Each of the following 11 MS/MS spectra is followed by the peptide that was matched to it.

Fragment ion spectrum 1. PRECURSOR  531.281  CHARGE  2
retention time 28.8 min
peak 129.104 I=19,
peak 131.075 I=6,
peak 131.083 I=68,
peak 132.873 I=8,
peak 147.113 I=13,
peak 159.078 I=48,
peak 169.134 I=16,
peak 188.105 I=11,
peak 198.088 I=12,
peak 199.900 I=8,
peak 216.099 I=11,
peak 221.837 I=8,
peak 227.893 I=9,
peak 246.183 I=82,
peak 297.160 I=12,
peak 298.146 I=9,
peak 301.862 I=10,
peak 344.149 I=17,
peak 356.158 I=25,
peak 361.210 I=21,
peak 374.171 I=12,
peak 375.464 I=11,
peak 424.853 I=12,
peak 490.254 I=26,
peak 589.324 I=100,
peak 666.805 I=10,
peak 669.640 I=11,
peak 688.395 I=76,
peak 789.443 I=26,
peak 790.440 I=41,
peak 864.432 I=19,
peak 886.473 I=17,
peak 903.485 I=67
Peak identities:
- y1, 147.113
- y2, 246.183
- y3, 361.210
- y4, 490.254
- y5, 589.324
- y6, 688.395
- y7, 789.443
- y8, 903.485
- b2, 159.078
- b4, 374.171
- y1-18, 129.104
- b4-18, 356.158
- a2, 131.083
- int(NT-28), 188.105
- int(NT-18), 198.088
- int(NT), 216.099
- int(VED), 344.149
Top hit: SANTVVEDVK
Reliability: 99%
Calculated monoisotopic mass: 1060.5401 Da | Organism: Homo sapiens | Measured neutral mass: 1060.547 Da

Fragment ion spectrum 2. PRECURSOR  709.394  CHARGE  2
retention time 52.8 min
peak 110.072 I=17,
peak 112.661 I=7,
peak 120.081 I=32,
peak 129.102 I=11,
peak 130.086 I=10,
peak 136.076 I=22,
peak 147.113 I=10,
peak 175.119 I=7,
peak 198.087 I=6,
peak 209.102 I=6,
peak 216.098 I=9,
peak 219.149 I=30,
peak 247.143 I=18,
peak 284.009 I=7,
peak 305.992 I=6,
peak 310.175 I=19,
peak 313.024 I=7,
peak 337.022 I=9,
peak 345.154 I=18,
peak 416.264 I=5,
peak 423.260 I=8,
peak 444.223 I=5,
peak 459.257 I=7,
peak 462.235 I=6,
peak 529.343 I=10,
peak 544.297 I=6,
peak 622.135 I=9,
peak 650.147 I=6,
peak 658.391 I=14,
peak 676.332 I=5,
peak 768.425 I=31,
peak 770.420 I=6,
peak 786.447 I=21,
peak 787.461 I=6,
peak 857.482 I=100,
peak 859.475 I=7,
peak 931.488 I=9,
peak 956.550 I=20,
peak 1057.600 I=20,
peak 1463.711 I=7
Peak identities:
- y1, 175.119
- y3, 416.264
- y4, 529.343
- y5, 658.391
- y6, 786.447
- y7, 857.482
- y8, 956.550
- y9, 1057.600
- b2, 247.143
- b4, 462.235
- y6-18, 768.425
- b4-18, 444.223
- a2, 219.149
- int(NT-18), 198.087
- int(NT), 216.098
- F immonium, 120.081
Top hit: VFNTVAQELLQR
Reliability: 99%
Calculated monoisotopic mass: 1416.7725 Da | Organism: Homo sapiens | Measured neutral mass: 1416.773 Da

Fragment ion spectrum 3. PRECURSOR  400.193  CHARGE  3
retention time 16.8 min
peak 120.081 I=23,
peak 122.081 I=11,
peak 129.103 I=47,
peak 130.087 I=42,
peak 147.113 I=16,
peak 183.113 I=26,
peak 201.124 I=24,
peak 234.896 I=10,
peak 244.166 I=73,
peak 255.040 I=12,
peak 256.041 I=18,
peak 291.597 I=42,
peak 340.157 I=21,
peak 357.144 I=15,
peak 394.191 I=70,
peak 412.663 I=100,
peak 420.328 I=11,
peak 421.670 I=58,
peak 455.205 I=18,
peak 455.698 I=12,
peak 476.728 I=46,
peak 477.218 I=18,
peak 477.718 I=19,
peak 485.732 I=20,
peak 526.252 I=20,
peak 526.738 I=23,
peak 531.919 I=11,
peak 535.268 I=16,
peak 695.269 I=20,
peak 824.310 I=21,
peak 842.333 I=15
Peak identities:
- y1, 147.113
- y2, 244.166
- y8^2, 535.268
- b8^2, 526.738
- y1-18, 129.103
- y1-17, 130.087
- y8-18^2, 526.252
- precursor-18^3, 394.191
Top hit: (ac)-SC(cam)LTC(cam)KYPK
Reliability: 85%
Calculated monoisotopic mass: 1197.5522 Da | Measured neutral mass: 1197.557 Da

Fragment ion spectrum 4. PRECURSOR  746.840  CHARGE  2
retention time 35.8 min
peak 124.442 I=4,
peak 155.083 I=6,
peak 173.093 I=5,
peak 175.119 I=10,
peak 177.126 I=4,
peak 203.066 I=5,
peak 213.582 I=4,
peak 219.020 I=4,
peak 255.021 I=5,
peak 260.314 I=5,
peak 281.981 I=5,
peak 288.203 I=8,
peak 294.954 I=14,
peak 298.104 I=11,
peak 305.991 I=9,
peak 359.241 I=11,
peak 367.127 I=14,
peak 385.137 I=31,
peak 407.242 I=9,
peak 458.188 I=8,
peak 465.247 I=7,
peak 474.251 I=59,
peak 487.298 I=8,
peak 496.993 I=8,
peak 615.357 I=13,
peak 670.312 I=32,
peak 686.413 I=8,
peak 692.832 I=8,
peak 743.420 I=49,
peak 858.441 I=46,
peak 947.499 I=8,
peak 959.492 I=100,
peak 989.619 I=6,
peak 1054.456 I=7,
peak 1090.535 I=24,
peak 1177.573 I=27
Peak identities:
- y1, 175.119
- y2, 288.203
- y3, 359.241
- y4, 487.298
- y5, 615.357
- y7, 743.420
- y8, 858.441
- y9, 959.492
- y10, 1090.535
- y11, 1177.573
- b3-18, 298.104
- b4-18, 385.137
- a2, 173.093
- int(DS), 203.066
Top hit: EADSMTDGAQQALR
Reliability: 99%
Calculated monoisotopic mass: 1491.6624 Da | Organism: Homo sapiens | Measured neutral mass: 1491.665 Da

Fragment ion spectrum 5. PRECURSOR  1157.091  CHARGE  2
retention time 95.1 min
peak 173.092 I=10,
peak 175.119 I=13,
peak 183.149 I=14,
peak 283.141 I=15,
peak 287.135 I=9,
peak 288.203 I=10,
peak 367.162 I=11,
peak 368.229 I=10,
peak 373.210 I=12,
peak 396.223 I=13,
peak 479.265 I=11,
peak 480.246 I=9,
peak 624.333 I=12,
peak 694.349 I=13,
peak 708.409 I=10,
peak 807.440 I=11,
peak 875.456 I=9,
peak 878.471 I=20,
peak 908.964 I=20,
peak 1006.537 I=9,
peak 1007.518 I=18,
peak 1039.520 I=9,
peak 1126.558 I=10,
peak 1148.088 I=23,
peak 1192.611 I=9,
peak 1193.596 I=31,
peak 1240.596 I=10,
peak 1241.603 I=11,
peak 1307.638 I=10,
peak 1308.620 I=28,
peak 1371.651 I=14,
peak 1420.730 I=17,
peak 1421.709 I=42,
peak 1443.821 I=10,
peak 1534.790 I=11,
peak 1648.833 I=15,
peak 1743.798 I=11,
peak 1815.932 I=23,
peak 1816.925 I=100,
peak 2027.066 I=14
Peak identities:
- y1, 175.119
- y2, 288.203
- y5, 694.349
- y6, 807.440
- y7, 878.471
- y8, 1007.518
- y9, 1193.596
- y10, 1308.620
- y11, 1421.709
- y12, 1534.790
- y13, 1648.833
- y15, 1816.925
- y15^2, 908.964
- y17, 2027.066
- b3, 287.135
- b4-17, 367.162
- b5-18, 479.265
- b5-17, 480.246
- b9-17, 875.456
- precursor-18^2, 1148.088
- int(PAN), 283.141
- int(LPAN), 396.223
- int(PANILD), 624.333
Top hit: QGTPLPANILDWQ(deam)ALNYEIR
Reliability: 99%
Calculated monoisotopic mass: 2312.1801 Da | Organism: Homo sapiens | Measured neutral mass: 2312.167 Da

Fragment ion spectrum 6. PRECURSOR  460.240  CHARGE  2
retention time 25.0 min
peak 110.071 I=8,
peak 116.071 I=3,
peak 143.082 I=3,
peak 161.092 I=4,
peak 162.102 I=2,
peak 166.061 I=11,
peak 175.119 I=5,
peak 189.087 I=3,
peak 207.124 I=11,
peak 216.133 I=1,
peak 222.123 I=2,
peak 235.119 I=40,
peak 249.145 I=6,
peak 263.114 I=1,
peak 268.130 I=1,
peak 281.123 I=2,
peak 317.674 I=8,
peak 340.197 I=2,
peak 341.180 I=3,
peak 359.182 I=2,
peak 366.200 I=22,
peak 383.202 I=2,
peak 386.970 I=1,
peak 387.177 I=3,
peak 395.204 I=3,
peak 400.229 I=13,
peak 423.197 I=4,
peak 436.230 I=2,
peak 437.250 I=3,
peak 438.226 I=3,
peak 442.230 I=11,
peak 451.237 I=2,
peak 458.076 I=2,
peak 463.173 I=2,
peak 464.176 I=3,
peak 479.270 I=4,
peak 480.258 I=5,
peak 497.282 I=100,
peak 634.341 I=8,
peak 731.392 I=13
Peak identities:
- y1, 175.119
- y4, 400.229
- y5, 497.282
- y5^2, 249.145
- y6, 634.341
- y6^2, 317.674
- y7, 731.392
- y7^2, 366.200
- b2, 189.087
- b4, 423.197
- y4-17, 383.202
- y5-17, 480.258
- b3-18, 268.130
- a2, 161.092
- a4, 395.204
- precursor-18^2, 451.237
- int(PH-28), 207.124
- int(PH), 235.119
- H immonium, 110.071
Top hit: STPHPPGAR
Reliability: 99%
Calculated monoisotopic mass: 918.4672 Da | Organism: Homo sapiens | Measured neutral mass: 918.465 Da

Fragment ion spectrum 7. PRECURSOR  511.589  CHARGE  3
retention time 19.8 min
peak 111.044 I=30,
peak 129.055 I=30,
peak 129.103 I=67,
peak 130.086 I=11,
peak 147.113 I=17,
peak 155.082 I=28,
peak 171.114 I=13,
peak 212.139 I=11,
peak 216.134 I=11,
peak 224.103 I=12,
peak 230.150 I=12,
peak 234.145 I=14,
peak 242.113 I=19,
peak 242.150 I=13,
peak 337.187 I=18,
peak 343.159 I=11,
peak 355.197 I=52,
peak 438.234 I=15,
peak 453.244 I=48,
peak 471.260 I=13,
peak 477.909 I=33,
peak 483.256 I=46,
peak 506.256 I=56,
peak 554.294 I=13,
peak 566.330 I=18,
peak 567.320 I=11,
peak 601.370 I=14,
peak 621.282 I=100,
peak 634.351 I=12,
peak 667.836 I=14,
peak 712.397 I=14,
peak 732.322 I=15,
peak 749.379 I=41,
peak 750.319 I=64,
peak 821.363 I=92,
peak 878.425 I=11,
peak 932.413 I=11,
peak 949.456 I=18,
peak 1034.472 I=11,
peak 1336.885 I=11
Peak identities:
- y1, 147.113
- y2, 234.145
- y5, 506.256
- y6, 621.282
- y7, 750.319
- y8, 821.363
- b2, 230.150
- b5, 471.260
- b7, 712.397
- y1-18, 129.103
- y1-17, 130.086
- y2-18, 216.134
- y7-18, 732.322
- b2-18, 212.139
- b5-18, 453.244
- b6-18, 566.330
- int(PG), 155.082
- int(PGS-18), 224.103
- int(PGS), 242.113
- int(LQ), 242.150
- int(TPGS), 343.159
- int(PGSL), 355.197
- int(PGSLQ), 483.256
- int(PGSLQA), 554.294
Top hit: KTPGSLQAEDSNASK
Reliability: 99%
Calculated monoisotopic mass: 1531.7478 Da | Organism: Homo sapiens | Measured neutral mass: 1531.745 Da

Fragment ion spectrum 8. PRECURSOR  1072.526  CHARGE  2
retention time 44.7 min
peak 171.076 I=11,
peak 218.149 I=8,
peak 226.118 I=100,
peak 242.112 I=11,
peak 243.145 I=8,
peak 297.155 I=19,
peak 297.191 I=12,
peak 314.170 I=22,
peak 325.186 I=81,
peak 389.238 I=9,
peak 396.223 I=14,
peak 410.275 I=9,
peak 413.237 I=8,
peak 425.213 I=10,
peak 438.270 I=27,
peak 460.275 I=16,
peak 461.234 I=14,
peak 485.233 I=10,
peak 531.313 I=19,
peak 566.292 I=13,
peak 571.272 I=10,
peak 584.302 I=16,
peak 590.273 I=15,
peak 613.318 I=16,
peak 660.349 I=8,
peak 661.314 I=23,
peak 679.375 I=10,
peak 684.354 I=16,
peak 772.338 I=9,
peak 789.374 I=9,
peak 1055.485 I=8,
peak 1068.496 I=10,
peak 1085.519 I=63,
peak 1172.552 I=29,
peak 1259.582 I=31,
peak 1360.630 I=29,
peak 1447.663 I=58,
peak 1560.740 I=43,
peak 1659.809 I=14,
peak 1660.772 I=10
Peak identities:
- y2, 218.149
- y4, 461.234
- y5, 590.273
- y6, 661.314
- y7, 789.374
- y10, 1085.519
- y11, 1172.552
- y12, 1259.582
- y13, 1360.630
- y14, 1447.663
- y15, 1560.740
- y16, 1659.809
- b5, 485.233
- b6, 584.302
- y7-17, 772.338
- y10-17, 1068.496
- b2-18, 171.076
- b3-18, 242.112
- b6-18, 566.292
- b7-18, 679.375
- int(PQ), 226.118
- int(APQ), 297.155
- int(PQV), 325.186
- int(APQV), 396.223
- int(PAQQ), 425.213
- int(PQVL), 438.270
Top hit: STAPQVLSTSSPAQQAENEAK
Reliability: 99%
Calculated monoisotopic mass: 2143.0393 Da | Organism: Homo sapiens | Measured neutral mass: 2143.037 Da

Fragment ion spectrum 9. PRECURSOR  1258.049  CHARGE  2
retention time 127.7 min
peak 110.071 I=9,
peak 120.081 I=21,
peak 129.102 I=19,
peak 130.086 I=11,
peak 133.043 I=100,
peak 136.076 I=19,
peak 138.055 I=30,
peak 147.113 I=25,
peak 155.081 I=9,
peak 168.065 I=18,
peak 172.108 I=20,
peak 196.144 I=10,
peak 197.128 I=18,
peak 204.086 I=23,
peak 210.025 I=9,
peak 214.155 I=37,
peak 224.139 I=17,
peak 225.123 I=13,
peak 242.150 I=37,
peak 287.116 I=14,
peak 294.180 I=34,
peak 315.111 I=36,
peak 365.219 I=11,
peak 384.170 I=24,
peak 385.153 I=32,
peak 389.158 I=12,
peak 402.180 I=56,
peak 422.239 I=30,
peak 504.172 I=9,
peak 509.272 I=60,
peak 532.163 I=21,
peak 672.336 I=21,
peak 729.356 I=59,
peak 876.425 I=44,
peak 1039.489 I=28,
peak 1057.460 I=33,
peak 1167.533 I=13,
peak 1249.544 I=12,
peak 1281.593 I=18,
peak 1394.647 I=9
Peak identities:
- y1, 147.113
- y2, 294.180
- y3, 365.219
- y4, 422.239
- y5, 509.272
- y6, 672.336
- y7, 729.356
- y8, 876.425
- y9, 1039.489
- y11, 1281.593
- y19^2, 1057.460
- b2, 242.150
- b3, 402.180
- y1-18, 129.102
- y1-17, 130.086
- b2-18, 224.139
- b2-17, 225.123
- b3-18, 384.170
- b3-17, 385.153
- a2, 214.155
- int(PG), 155.081
- int(C(cam)PG), 315.111
- int(PGC(cam)GC(cam)), 532.163
- F immonium, 120.081
- C(cam) immonium, 133.043
- Y immonium, 136.076
Top hit: QLC(cam)PGC(cam)GC(cam)STLNQYFGYSGAFK
Reliability: 99%
Calculated monoisotopic mass: 2514.0766 Da | Organism: Homo sapiens | Measured neutral mass: 2514.083 Da

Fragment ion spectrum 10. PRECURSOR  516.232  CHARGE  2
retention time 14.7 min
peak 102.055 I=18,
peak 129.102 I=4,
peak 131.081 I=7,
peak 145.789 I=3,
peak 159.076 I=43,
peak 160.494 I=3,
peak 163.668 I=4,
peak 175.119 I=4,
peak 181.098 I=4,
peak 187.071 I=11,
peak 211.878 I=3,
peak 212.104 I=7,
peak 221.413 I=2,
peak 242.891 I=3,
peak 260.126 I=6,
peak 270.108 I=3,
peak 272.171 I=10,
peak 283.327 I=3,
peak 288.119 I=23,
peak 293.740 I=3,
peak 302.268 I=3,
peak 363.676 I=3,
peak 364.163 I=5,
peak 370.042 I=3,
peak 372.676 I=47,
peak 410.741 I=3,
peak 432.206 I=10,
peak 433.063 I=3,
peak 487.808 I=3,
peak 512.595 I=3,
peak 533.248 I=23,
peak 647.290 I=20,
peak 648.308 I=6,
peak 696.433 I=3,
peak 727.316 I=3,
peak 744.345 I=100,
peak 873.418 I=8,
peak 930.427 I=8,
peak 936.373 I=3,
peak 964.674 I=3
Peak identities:
- y1, 175.119
- y2, 272.171
- y3, 432.206
- y4, 533.248
- y5, 647.290
- y6, 744.345
- y6^2, 372.676
- b2, 159.076
- b3, 288.119
- y6-17, 727.316
- y6-18^2, 363.676
- y6-17^2, 364.163
- b3-18, 270.108
- a2, 131.081
- a3, 260.126
- int(GE), 187.071
- int(PN), 212.104
- E immonium, 102.055
Top hit: TGEPNTC(cam)PR
Reliability: 99%
Calculated monoisotopic mass: 1030.4502 Da | Organism: Homo sapiens | Measured neutral mass: 1030.449 Da

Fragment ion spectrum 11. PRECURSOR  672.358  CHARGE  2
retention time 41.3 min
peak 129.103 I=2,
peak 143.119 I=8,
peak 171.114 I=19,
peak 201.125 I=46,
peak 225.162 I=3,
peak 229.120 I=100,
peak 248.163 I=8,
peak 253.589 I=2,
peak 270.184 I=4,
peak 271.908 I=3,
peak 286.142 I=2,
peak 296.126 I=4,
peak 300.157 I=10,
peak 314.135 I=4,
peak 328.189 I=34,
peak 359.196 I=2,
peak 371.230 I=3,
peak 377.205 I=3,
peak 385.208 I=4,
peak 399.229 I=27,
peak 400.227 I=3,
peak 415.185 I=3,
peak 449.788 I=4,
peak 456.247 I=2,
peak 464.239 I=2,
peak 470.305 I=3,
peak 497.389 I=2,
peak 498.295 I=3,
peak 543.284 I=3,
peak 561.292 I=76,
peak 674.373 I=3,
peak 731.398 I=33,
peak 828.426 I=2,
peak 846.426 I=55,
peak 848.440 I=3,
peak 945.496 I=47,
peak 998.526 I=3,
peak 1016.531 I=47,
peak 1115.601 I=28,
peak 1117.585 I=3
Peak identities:
- y2, 248.163
- y3, 377.205
- y4, 464.239
- y5, 561.292
- y6, 674.373
- y7, 731.398
- y8, 846.426
- y9, 945.496
- y10, 1016.531
- y11, 1115.601
- b2, 229.120
- b3, 328.189
- b4, 399.229
- b5, 498.295
- y1-18, 129.103
- y3-18, 359.196
- y5-18, 543.284
- y10-18, 998.526
- a2, 201.125
- a4, 371.230
- int(VA-28), 143.119
- int(VA), 171.114
- int(VAV), 270.184
- int(AVD), 286.142
- int(PSE-18), 296.126
- int(EVA), 300.157
- int(PSE), 314.135
- int(VAVD), 385.208
- int(PSET), 415.185
Top hit: VEVAVDGLPSETK
Reliability: 99%
Calculated monoisotopic mass: 1342.6980 Da | Organism: Homo sapiens | Measured neutral mass: 1342.701 Da

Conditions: Source organism: Homo sapiens. Fragmentation technique: HCD.